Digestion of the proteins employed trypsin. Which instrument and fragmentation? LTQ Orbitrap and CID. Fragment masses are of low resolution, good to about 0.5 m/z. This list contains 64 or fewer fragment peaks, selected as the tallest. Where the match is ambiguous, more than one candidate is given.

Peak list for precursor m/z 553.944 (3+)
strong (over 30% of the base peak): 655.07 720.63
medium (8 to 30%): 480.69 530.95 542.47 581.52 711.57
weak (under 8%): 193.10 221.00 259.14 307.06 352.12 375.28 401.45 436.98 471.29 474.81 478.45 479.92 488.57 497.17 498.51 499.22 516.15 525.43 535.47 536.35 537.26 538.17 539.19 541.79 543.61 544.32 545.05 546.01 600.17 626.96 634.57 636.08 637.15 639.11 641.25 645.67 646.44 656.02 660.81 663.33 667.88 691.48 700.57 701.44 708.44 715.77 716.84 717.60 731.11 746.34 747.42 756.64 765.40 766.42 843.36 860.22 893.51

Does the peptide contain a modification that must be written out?
No, there is none to report.

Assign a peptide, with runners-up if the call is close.
GYMFTTSAEREIVR
Confidence: 99%
Next best: none

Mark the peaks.
a2 (193.10) | b2 (221.00) | b3 (352.12) | y8^2 or y12^3 (480.69) | b4 (499.22) | y4 (516.15) | y9^2 (530.95) | y10^2 (581.52) | y11^2 (655.07) | b6 (701.44) | y12-H2O^2 (711.57) | y12^2 (720.63)

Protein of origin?
Actin-1 (P30164, Pisum sativum), residues 198 to 211 (other genes whose proteins hold it: 3).

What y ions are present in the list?
y4, y9, y10, y11 and y12.

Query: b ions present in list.
b2, b3, b4 and b6.